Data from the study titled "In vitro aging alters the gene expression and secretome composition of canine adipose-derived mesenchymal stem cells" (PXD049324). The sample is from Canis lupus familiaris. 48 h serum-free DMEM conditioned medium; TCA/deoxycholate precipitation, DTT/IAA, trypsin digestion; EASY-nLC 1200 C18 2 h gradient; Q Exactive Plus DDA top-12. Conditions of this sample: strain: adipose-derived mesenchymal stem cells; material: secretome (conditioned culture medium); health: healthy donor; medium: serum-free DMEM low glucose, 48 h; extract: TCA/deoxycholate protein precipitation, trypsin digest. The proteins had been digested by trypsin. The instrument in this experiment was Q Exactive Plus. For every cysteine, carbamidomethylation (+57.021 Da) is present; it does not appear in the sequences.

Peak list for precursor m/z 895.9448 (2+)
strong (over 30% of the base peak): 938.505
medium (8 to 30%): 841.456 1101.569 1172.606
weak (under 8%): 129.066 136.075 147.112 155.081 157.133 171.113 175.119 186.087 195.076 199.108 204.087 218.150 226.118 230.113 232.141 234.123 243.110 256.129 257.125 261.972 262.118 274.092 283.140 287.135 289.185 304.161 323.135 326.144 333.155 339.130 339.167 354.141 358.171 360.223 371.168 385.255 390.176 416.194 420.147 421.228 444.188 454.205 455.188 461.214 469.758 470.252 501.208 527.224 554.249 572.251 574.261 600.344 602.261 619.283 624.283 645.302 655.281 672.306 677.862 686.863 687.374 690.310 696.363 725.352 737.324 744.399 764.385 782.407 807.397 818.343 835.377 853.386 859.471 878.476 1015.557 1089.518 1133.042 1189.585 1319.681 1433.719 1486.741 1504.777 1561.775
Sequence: TQGANFAYPPGSSQPIR
Estimated confidence: 0.99
Alternatives: -
Formula: C79H119N23O25 | Calculated monoisotopic mass: 1789.8747 Da | Error: +0.2 ppm | Share of listed intensity explained: 73% | Backbone bonds with an ion: 13 of 16 | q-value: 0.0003 | Residues whose order the peaks leave open: T1-Q2, S13-Q14, P15-I16
Fragment ions: 938.505 (y9), 1101.569 (y10), 1172.606 (y11), 841.456 (y8), 1319.681 (y12), 1561.775 (y15), 230.113 (b2), 287.135 (b3), 455.188 (b5-17), 175.119 (y1), 1433.719 (y13), 469.758 (y9^2), 385.255 (y3), 333.155 (internal-ANF), 262.118 (internal-NF), 358.171 (b4), 136.075 (imm(Y)), 1486.741 (y14-18), 243.110 (internal-GAN), 602.261 (b6-17), 390.176 (internal-GANF), 186.087 (internal-QG), 155.081 (internal-PG), 672.306 (b7-18), 744.399 (y7), 835.377 (b8-18), 421.228 (y8^2), 339.167 (internal-PPGS), 687.374 (y6), 619.283 (b6), 257.125 (internal-QGA), 226.118 (internal-QP), 454.205 (b5-18), 600.344 (y5), 371.168 (internal-QGAN), 234.123 (internal-NF-28), 129.066 (internal-GA), 853.386 (b8)